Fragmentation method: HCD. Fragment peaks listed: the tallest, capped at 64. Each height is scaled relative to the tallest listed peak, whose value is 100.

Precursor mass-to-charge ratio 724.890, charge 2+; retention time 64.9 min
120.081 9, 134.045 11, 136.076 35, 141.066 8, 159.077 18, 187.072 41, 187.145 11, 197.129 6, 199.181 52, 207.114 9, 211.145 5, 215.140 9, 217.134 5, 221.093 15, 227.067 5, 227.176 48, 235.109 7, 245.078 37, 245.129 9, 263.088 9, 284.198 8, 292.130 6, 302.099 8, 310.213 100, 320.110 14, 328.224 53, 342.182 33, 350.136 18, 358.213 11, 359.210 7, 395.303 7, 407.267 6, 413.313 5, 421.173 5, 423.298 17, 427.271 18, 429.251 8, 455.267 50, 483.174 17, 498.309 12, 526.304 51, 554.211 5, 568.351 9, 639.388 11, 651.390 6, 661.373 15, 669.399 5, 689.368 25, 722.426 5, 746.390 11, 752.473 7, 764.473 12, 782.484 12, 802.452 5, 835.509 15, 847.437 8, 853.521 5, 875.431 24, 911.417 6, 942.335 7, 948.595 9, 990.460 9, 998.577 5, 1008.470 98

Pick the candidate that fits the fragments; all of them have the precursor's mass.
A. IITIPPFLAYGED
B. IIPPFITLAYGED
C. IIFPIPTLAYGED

The answer is A, IITIPPFLAYGED. Matching b and y ions: 10 for A, 8 for B and 7 for C.

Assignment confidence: 0.99
Explained peaks: b3-H2O = 310.21, y9 = 1008.47, b3 = 328.22, a2 = 199.18, int(PPFLA) = 526.30, int(IPPF) = 455.27, b2 = 227.18, int(GE) = 187.07, y2-H2O = 245.08, imm Y = 136.08, int(PPF) = 342.18, int(PPFLAY) = 689.37, int(YGE) = 350.14, int(GE-CO) = 159.08, b4-H2O = 423.30, y4 = 483.17, int(YG) = 221.09, y3 = 320.11, b7 = 782.48, b7-H2O = 764.47, int(IT-CO) = 187.15, y1 = 134.05, int(PFL) = 358.21, int(AY-CO) = 207.11, imm F = 120.08, y2 = 263.09, int(IT) = 215.14, y9-H2O = 990.46, int(PF) = 245.13, b9-H2O = 948.60, y3-H2O = 302.10, int(PFLA) = 429.25, int(AY) = 235.11, y8 = 911.42, int(IT-H2O) = 197.13, int(AYG) = 292.13, y5 = 554.21, int(AYGE) = 421.17, int(PF-CO) = 217.13, int(IP) = 211.15